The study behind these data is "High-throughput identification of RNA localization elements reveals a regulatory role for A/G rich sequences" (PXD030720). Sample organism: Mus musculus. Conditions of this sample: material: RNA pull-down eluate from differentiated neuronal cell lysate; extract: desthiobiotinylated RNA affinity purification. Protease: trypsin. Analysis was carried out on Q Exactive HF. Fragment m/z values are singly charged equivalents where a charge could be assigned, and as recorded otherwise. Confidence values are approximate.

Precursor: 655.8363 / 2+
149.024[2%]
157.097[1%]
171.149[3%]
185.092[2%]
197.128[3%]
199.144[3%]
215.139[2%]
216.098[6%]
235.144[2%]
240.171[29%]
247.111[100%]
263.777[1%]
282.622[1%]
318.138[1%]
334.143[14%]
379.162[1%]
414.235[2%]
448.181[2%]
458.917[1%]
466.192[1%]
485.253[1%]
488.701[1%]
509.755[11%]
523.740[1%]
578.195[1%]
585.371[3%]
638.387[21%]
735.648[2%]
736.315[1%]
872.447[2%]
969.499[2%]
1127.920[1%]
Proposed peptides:
  VVSQYSSLLSPM, 0.70
Measured neutral mass: 1309.658 Da
Ions assigned:
y2	247.11
y3	334.14
b2	199.14
b4	414.24
a2	171.15
int SP-CO	157.10
int SP	185.09
int SQ	216.10
int SQY	379.16
int SQYS	466.19